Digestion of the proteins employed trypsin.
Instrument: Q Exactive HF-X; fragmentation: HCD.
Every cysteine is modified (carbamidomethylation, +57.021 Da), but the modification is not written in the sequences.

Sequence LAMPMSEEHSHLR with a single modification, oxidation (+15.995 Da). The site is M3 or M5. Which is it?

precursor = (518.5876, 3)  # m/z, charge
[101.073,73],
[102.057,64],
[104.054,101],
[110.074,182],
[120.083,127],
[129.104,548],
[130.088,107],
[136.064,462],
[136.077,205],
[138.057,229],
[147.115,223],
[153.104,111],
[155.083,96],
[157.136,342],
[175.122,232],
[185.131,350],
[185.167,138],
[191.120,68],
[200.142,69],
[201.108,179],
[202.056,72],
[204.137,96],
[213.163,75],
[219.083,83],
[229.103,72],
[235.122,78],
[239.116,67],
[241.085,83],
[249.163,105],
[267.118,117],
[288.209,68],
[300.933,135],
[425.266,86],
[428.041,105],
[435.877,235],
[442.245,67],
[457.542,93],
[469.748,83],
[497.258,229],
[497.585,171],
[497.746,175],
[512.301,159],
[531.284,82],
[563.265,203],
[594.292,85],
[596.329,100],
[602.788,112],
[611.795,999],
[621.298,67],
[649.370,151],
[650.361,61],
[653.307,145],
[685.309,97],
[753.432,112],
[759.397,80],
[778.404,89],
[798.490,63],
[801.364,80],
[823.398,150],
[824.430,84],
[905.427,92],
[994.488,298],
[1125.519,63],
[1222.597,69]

The signal assigned to y9++ at 563.265, y10++ at 611.795 and y10 at 1222.597 is compatible with M3 and not with M5. It sits on M3: LAM[Oxidation]PMSEEHSHLR.

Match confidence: 99%
Peak assignments: y1 175.122, y2 288.209, y3 425.266, y4 512.301, y5 649.370, y6 778.404, y8 994.488, y8++ 497.746, y9 1125.519, y9++ 563.265, y10 1222.597, y10++ 611.795, y11++ 685.309, b2 185.131, y10-H2O++ 602.788, a2 157.136, imm(E) 102.057, imm(M) 104.054, imm(H) 110.074